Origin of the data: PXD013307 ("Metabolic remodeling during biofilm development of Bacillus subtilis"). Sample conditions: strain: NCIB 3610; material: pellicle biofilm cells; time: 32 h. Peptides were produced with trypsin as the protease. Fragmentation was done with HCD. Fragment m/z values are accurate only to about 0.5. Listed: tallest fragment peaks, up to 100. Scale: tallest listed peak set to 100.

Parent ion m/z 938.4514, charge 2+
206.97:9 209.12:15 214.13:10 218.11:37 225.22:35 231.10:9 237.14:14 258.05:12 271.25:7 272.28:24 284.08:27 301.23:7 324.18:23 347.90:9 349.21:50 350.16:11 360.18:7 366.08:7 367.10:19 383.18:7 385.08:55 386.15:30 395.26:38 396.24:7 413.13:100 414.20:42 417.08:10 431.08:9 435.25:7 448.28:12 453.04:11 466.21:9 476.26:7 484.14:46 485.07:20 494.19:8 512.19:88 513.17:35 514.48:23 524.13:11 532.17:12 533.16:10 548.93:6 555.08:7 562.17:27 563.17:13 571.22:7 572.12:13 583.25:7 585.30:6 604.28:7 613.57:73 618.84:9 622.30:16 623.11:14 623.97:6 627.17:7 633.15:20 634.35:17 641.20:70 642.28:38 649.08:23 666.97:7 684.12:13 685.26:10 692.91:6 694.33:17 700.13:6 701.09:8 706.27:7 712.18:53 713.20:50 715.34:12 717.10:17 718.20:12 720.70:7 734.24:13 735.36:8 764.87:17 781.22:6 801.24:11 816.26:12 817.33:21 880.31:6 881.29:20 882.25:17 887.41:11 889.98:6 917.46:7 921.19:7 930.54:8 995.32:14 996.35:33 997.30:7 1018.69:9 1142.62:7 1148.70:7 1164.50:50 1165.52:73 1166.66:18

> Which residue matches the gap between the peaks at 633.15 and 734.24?
Taking the difference yields 101.09, in agreement with threonine (T), residue mass 101.05.

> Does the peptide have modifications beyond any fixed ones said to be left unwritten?
None.

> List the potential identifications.
STSHVEAPADFTANVMAK, probability 99%

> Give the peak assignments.
218.11 → y2
258.05 → b3-H2O
349.21 → y3
350.16 → y3+i
385.08 → a4
413.13 → b4
448.28 → y4
494.19 → b5-H2O
512.19 → b5
513.17 → b5+i
562.17 → y5
563.17 → y5+i
633.15 → y6
641.20 → b6
642.28 → b6+i
694.33 → b7-H2O
712.18 → b7
734.24 → y7
735.36 → y7+i
781.22 → a8
880.31 → b9
881.29 → y8
995.32 → b10
996.35 → y9
997.30 → y9+i
1164.50 → y11